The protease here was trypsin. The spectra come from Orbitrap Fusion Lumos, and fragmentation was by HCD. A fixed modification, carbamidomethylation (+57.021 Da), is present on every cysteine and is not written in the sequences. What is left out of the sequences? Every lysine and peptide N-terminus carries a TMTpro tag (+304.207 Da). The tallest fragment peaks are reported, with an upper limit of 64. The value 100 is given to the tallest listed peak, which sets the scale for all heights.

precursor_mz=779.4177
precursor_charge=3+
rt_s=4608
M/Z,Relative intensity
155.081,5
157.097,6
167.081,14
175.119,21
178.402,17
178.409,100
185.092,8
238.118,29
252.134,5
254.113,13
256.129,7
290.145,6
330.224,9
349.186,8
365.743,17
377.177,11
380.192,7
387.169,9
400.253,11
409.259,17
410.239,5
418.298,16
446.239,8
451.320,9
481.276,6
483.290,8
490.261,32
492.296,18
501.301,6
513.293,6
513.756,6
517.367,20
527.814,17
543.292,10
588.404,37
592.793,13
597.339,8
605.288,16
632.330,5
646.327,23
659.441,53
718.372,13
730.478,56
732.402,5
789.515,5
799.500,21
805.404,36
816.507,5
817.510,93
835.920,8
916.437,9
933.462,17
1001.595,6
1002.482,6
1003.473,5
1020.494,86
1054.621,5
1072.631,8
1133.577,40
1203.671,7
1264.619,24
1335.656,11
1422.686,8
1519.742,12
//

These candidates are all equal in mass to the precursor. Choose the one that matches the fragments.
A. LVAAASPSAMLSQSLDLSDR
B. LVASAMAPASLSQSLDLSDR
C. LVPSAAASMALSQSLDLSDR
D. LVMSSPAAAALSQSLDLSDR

Option: A; peptide: LVAAASPSAMLSQSLDLSDR. Count of matched b and y ions: 23 for A, 15 for B, 16 for C and 13 for D.

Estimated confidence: near certain, 99%
Ions assigned: y1 175.119, y2 290.145, y3 377.177, y4 490.261, y5 605.288, y6 718.372, y7 805.404, y8 933.462, y9 1020.494, y10 1133.577, y11 1264.619, y12 1335.656, y13 1422.686, y14 1519.742, b1 418.298, b2 517.367, b3 588.404, b4 659.441, b5 730.478, b6 817.510, b8 1001.595, b9 1072.631, b10 1203.671, y8-NH3 916.437, y9-H2O 1002.482, y9-NH3 1003.473, b6-H2O 799.500, b9-H2O 1054.621, a6 789.515, internal-SP-CO 157.097, internal-SP-H2O 167.081, internal-SP 185.092, internal-ASP-H2O 238.118, internal-ASP 256.129, internal-PSAM 387.169